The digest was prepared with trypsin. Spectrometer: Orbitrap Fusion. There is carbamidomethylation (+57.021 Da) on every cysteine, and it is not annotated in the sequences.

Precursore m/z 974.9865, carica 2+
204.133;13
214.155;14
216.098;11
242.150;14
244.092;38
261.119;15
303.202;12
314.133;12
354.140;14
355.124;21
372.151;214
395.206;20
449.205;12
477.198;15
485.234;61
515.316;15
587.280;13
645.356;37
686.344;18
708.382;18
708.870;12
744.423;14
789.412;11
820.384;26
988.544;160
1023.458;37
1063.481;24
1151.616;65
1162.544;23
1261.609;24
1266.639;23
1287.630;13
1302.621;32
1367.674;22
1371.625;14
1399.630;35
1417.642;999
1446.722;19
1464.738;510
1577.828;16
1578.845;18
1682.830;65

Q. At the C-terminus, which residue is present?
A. Lysine (K).

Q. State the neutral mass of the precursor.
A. 1947.958 Da, which is the difference m/z − 1.00728 multiplied by 2.

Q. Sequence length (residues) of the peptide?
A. A total of 17 residues.

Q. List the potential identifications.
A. NEQLPTDYPFVNEVVGK, high, 99%

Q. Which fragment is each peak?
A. 204.133 (y(2)) | 214.155 (QL-CO internal) | 216.098 (a(2)) | 242.150 (QL internal) | 244.092 (b(2)) | 303.202 (y(3)) | 314.133 (PTD internal) | 354.140 (b(3)-H2O) | 355.124 (b(3)-NH3) | 372.151 (b(3)) | 477.198 (PTDY internal) | 485.234 (b(4)) | 587.280 (PFVNE internal) | 645.356 (y(6)) | 744.423 (y(7)) | 789.412 (y(14)²⁺) | 988.544 (y(9)) | 1151.616 (y(10)) | 1266.639 (y(11)) | 1367.674 (y(12)) | 1446.722 (y(13)-H2O) | 1464.738 (y(13)) | 1577.828 (y(14))

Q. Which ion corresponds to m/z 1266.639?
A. The signal at m/z 1266.639 is annotated y(11): the last 11 residues (DYPFVNEVVGK), charge 1+.